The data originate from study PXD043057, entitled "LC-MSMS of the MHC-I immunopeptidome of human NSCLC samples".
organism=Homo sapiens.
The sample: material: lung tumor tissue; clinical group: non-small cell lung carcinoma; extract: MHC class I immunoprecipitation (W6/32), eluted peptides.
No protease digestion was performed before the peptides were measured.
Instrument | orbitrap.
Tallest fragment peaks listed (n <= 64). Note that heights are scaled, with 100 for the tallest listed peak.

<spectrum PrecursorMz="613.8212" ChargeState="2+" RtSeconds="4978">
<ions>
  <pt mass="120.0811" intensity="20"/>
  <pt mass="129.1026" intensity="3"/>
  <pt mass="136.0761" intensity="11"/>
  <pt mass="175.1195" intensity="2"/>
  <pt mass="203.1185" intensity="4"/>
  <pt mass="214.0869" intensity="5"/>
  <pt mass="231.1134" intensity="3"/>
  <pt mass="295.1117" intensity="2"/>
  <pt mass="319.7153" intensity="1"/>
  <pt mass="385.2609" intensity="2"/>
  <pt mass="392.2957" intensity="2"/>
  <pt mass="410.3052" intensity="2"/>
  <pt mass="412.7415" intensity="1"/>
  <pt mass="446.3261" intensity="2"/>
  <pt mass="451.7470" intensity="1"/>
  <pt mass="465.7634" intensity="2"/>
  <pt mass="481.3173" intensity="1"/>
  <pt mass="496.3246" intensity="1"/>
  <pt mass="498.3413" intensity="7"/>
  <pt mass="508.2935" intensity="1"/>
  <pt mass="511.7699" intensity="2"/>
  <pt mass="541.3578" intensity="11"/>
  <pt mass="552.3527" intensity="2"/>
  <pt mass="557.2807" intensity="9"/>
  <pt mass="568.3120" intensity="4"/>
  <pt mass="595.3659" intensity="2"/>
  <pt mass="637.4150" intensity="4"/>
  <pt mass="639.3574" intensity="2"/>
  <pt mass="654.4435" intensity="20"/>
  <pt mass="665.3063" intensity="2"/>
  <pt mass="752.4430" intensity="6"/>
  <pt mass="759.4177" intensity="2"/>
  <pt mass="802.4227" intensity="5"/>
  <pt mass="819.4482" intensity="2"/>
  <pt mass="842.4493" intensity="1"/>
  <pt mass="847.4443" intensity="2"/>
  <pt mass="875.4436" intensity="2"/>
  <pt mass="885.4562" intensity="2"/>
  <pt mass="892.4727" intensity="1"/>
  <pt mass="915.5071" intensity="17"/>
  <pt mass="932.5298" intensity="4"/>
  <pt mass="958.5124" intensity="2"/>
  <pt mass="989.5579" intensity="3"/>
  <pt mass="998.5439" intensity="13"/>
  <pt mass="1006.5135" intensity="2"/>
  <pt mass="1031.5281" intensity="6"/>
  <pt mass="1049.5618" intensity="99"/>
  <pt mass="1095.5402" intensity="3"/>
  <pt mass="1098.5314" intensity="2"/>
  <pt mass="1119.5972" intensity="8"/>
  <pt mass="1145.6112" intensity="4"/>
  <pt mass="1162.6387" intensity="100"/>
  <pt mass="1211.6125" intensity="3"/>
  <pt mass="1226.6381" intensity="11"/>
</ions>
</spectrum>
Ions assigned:
* 120.0811 = imm F
* 136.0761 = imm Y
* 231.1134 = b(2)-CH4SO
* 295.1117 = b(2)
* 481.3173 = y(4)-NH3
* 498.3413 = y(4)
* 637.4150 = y(5)-NH3
* 654.4435 = y(5)
* 665.3063 = b(5)-CH4SO
* 752.4430 = y(6)-NH3
* 875.4436 = b(7)-CH4SO
* 915.5071 = y(7)-NH3
* 932.5298 = y(7)
* 1095.5402 = b(8)
* 1226.6381 = precursor
Best match: FM(+15.99)YDRPLRL [99%]
Modified residues: oxidation on M2 | Calculated mass: 1225.6278 Da | Precursor error: +0.1 ppm | Matched intensity: 26% | Protein match: Collagen alpha-3(VI) chain (COL6A3, P12111) | Location: 2000-2008 | Order taken from the database: F1-M2, Y3-D4, P6-R8